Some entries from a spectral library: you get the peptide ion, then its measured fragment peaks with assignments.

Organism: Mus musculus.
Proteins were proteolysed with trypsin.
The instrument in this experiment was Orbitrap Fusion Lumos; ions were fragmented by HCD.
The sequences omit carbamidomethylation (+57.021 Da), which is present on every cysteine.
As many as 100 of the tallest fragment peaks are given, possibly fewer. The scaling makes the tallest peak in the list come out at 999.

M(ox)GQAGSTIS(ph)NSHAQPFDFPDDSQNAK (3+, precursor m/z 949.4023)
200.104	59	int. QA
205.065	188	b2
217.135	65	?
218.151	81	y2
222.092	66	?
224.068	78	?
252.098	82	?
269.125	225	b3-CH4SO
274.092	62	?
316.098	189	b3-NH3
332.194	99	y3
333.124	752	b3
340.162	108	b4-CH4SO
360.156	102	int. PFD
380.161	55	?
404.162	244	b4
437.702	95	y8++
461.188	89	b5
507.226	67	int. PFDF
530.204	57	b6-H2O
547.286	270	y5
607.261	82	?
662.312	212	y6
675.803	62	?
676.295	80	?
684.801	121	b14-H3PO4++
690.810	188	y12++
728.293	63	?
745.837	80	y13-H2O++
766.352	55	?
777.338	103	y7
800.355	53	?
821.399	72	?
827.403	57	?
837.390	90	?
842.724	65	?
843.407	154	?
849.409	93	?
857.382	97	?
874.395	797	y8
876.377	53	?
882.415	60	?
884.070	131	?
889.399	99	?
891.420	123	?
892.406	59	?
895.411	144	?
899.922	62	?
900.432	266	?
908.422	116	?
910.396	76	?
910.732	143	?
916.405	53	?
916.737	225	precursor-H3PO4+++
917.083	170	?
917.406	77	?
918.396	129	?
927.400	338	?
943.421	61	?
951.460	53	?
959.429	83	y17++
965.447	146	?
993.936	180	y18-H3PO4++
1006.401	55	?
1008.457	54	?
1021.463	566	y9
1036.479	178	?
1042.930	80	y18++
1050.479	210	y19-H3PO4++
1059.509	56	?
1071.506	60	?
1092.497	63	?
1101.001	304	y20-H3PO4++
1134.468	70	?
1136.491	296	y10
1144.519	235	y21-H3PO4++
1147.518	55	?
1149.510	57	?
1164.033	95	?
1164.518	161	?
1173.032	725	y22-H3PO4++
1181.535	59	?
1190.540	53	?
1193.515	77	y21++
1199.533	115	?
1208.548	602	y23-H3PO4++
1222.025	109	y22++
1257.544	156	y23++
1264.068	86	?
1283.570	128	y11
1301.079	85	y25-H3PO4++
1306.588	53	?
1324.591	94	?
1362.592	69	y12-H2O
1368.586	59	b14-H3PO4
1380.611	999	y12
1491.642	137	y13-NH3
1492.618	65	?
1508.691	56	y13
1579.711	126	y14
Reliability: high, 90%
Other candidates: M(ox)GQAGSTISNS(ph)HAQPFDFPDDSQNAK (very low, 10%)

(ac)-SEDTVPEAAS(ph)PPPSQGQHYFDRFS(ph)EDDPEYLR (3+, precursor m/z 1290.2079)
175.119	75	y1
178.234	71	?
217.083	33	int. DT
227.103	76	int. PE
241.083	107	b2-H2O
245.077	44	int. ED
259.094	40	b2
298.141	120	int. PEA
310.104	38	?
328.116	132	int. DDP
346.128	43	a3
350.136	62	?
369.179	49	int. PEAA
374.122	189	b3
421.175	75	?
429.167	35	?
431.143	67	?
438.201	347	?
439.147	82	?
447.174	65	a4
451.268	54	y3
457.159	787	b4-H2O
475.169	432	b4
507.259	33	int. PPPSQ
528.232	64	?
535.249	34	?
537.267	36	?
556.228	473	b5-H2O
574.240	76	b5
659.354	59	y5-H2O
677.365	999	y5
705.331	36	?
753.827	33	y11++
754.326	39	y11++ isotope
792.389	166	y6
856.052	36	?
888.073	53	?
888.405	156	?
907.418	37	y7
920.731	53	?
921.064	138	?
938.405	32	?
944.066	46	?
991.444	37	?
1028.135	105	?
1028.453	49	?
1033.804	132	?
1034.137	378	?
1036.470	57	y8
1060.471	37	?
1060.792	128	?
1066.464	225	?
1066.799	584	?
1078.468	51	y17-H3PO4++
1099.118	53	?
1099.461	219	?
1127.474	51	y17++
1186.532	43	?
1192.559	42	?
1203.474	35	y9
1212.514	47	?
1225.223	120	?
1234.555	54	y20-H3PO4++
1235.042	90	?
1241.621	36	?
1251.862	34	?
1254.560	38	?
1257.560	41	precursor-H3PO4+++
1257.878	130	?
1261.494	77	?
1283.064	64	y21-H3PO4++
1283.572	165	y21-H3PO4++ isotope
1284.055	75	?
1310.543	34	?
1322.597	42	?
1323.093	104	?
1331.604	448	y22-H3PO4++
1333.065	58	?
1366.109	58	?
1371.607	38	y22-H2O++
1372.074	70	y22-NH3++
1380.596	241	y22++
1401.672	34	?
1402.128	114	?
1415.624	54	?
1437.663	73	?
1451.129	85	?
1486.653	37	?
1502.658	37	?
1541.207	60	?
1542.183	67	?
1550.204	256	?
1559.241	38	?
1559.708	90	?
1590.686	47	?
1599.185	130	y27-H3PO4++
1599.688	334	y27-H3PO4++ isotope
1648.196	43	y27++
1649.225	43	?
1986.845	46	?
Reliability: very high, 98%

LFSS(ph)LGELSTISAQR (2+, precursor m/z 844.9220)
160.079	15	?
167.082	16	?
175.119	97	y1
178.236	48	?
180.115	37	?
218.551	17	?
224.141	16	?
226.119	53	?
233.094	16	?
233.141	26	?
233.166	348	a2
235.109	22	int. FS
240.135	38	?
242.151	28	?
252.137	36	?
257.166	19	?
261.161	192	b2
266.153	30	?
270.146	71	?
272.172	21	?
286.121	18	?
286.152	18	y2-NH3
296.198	43	?
300.157	34	int. LGE
303.179	54	y2
309.159	20	?
325.188	40	?
329.224	17	?
348.194	49	b3
365.218	43	?
369.179	40	?
374.217	102	y3
383.232	38	?
399.205	98	?
410.207	18	?
417.214	92	b4-H3PO4
422.246	25	?
438.201	98	?
456.216	30	?
461.250	374	y4
465.231	24	?
482.263	28	?
484.295	45	?
485.283	23	?
493.964	19	?
502.306	44	?
512.288	77	?
530.299	59	b5-H3PO4
551.286	151	?
569.310	63	?
574.334	134	y5
585.265	25	?
600.287	27	?
622.340	76	y12-H3PO4++
638.323	32	?
647.847	28	?
656.853	56	?
664.364	44	?
665.855	106	y13-H3PO4++
675.383	205	y6
686.316	18	?
698.353	126	?
703.333	23	?
710.347	24	?
732.409	25	?
739.376	26	?
743.011	31	?
762.415	661	y7
777.920	68	?
779.378	22	y14-H2O++
785.413	18	?
786.926	256	?
811.440	70	?
815.396	30	?
819.397	31	?
819.654	25	?
819.894	39	?
827.399	23	?
834.445	32	?
835.909	33	precursor-H2O++
847.419	42	?
875.499	559	y8
932.911	25	?
938.450	34	?
978.979	21	?
986.516	26	?
1004.540	229	y9
1031.513	22	?
1033.517	22	?
1043.549	73	y10-H2O
1061.564	999	y10
1064.525	43	?
1108.977	52	?
1113.536	24	?
1174.648	153	y11
1243.668	144	y12-H3PO4
1312.689	436	?
1330.701	170	y13-H3PO4
1341.617	30	?
1428.683	48	y13
Reliability: very high, 99%

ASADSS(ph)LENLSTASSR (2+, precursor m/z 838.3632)
147.113	144	?
159.077	275	b2
175.120	218	y1
212.104	331	b3-H2O
226.119	112	?
227.104	122	?
230.117	97	b3
230.150	149	?
239.116	97	?
240.136	177	?
244.094	99	?
252.138	89	?
258.146	98	?
262.152	135	y2
272.173	142	?
274.106	213	int. SAD
289.163	335	?
327.132	91	b4-H2O
345.142	258	b4
349.185	267	y3
420.223	231	y4
502.251	158	?
521.271	235	y5
551.260	147	?
567.250	91	?
572.277	114	?
573.799	104	y11-H3PO4++
580.263	171	?
608.304	922	y6
654.256	255	?
666.307	99	?
701.342	161	?
701.834	108	?
707.308	97	?
721.385	406	y7
725.307	89	?
726.335	101	?
732.371	97	?
732.836	188	?
740.374	421	?
745.360	100	?
759.888	269	?
767.326	131	?
771.366	108	?
771.843	106	?
772.361	114	?
773.711	99	?
775.352	102	?
777.375	109	?
780.374	244	?
789.380	349	precursor-H3PO4++
789.877	720	?
798.401	143	?
798.657	161	?
799.374	94	?
799.731	174	?
800.059	114	?
800.391	178	?
802.656	237	?
802.908	413	?
805.727	601	?
806.062	130	?
806.393	111	?
808.885	185	?
809.377	251	?
814.402	123	?
816.433	113	?
822.888	106	?
827.411	112	?
829.358	194	precursor-H2O++
830.345	94	?
835.431	714	y8
899.442	91	?
909.377	554	?
923.454	106	?
946.469	139	y9-H2O
947.454	220	y9-NH3
951.483	114	?
952.475	131	?
953.437	103	?
964.471	999	y9
977.454	110	?
978.954	176	?
988.484	101	?
989.491	128	?
1022.463	333	?
1028.462	186	?
1077.538	202	?
1084.508	166	?
1093.509	234	?
1096.549	113	?
1146.578	207	y11-H3PO4
1147.564	127	?
1159.537	149	?
1215.598	695	?
1233.604	227	y12-H3PO4
1244.564	130	y11
1245.557	137	y11 isotope
1330.622	117	?
1331.591	169	y12
Reliability: high, 90%